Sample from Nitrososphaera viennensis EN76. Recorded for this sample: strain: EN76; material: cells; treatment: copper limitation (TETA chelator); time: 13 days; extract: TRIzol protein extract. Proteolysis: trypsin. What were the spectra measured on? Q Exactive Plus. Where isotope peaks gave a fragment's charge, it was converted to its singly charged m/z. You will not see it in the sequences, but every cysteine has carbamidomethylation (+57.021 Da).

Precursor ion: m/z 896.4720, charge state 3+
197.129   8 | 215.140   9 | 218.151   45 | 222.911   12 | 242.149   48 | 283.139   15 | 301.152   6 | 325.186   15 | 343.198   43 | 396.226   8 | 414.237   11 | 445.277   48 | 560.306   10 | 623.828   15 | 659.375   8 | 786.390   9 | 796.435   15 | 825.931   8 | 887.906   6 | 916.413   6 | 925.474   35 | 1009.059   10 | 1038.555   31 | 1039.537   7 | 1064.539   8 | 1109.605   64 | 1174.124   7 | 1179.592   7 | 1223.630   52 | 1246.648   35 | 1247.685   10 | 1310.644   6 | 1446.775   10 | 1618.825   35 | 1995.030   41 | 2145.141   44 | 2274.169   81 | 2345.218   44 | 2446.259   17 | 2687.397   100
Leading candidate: GAITAEEAQKEISIHAIEHVDNIAK
Certainty: 99%
Other candidates: n/a
Modified residues: none | Monoisotopic mass: 2686.3926 Da | Share of listed intensity explained: 82% | Protein: Putative 1-(5-phosphoribosyl)-5-amino-4-imidazole-carboxylate (AIR) carboxylase (NVIE_013930, A0A060HJD5) | Organism: Nitrososphaera viennensis | Precursor neutral mass: 2686.394 Da
Peak assignments: 2687.397 is precursor+, 2274.169 is y20+, 1109.605 is y10+, 1223.630 is y22++, 445.277 is y4+, 242.149 is b3+, 218.151 is y2+, 2345.218 is y21+, 2145.141 is y19+, 343.198 is b4+, 925.474 is y8+, 1246.648 is y11+, 1038.555 is y9+, 2446.259 is y22+, 623.828 is y11++, 796.435 is y7+, 325.186 is b4-H2O+, 414.237 is b5+, 1446.775 is y13+, 560.306 is y5+, 215.140 is IT internal, 197.129 is IT-H2O internal, 396.226 is b5-H2O+, 1064.539 is b20++, 659.375 is y6+, 1310.644 is b13-H2O+